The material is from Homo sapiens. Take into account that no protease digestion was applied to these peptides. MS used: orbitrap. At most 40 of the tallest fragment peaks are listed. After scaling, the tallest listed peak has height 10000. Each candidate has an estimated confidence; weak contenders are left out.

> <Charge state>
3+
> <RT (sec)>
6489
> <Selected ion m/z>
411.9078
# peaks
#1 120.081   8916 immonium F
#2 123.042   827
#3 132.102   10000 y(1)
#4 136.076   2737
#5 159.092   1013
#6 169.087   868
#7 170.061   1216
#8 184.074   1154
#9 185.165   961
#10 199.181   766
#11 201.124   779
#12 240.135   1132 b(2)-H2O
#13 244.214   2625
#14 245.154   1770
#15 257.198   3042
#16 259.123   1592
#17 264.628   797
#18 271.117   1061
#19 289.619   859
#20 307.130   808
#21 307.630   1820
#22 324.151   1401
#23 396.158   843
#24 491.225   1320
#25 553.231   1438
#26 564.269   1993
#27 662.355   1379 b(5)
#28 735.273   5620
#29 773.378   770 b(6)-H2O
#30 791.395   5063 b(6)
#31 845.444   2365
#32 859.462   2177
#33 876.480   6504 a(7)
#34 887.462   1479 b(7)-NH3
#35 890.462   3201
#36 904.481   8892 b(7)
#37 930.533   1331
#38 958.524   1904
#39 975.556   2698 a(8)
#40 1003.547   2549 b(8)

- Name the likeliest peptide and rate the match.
  KEKEFELVVL, probability 0.99

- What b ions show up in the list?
  b5, b6, b7 and b8.

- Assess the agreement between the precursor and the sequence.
  The theoretical value, m/z 411.9078, yields a relative error of -0.1 ppm.

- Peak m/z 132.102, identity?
  m/z 132.102: y(1), the last residue (L), charge 1+.

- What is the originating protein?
  ATP-sensitive inward rectifier potassium channel 15 (KCNJ15, Q99712), residues 273 to 282.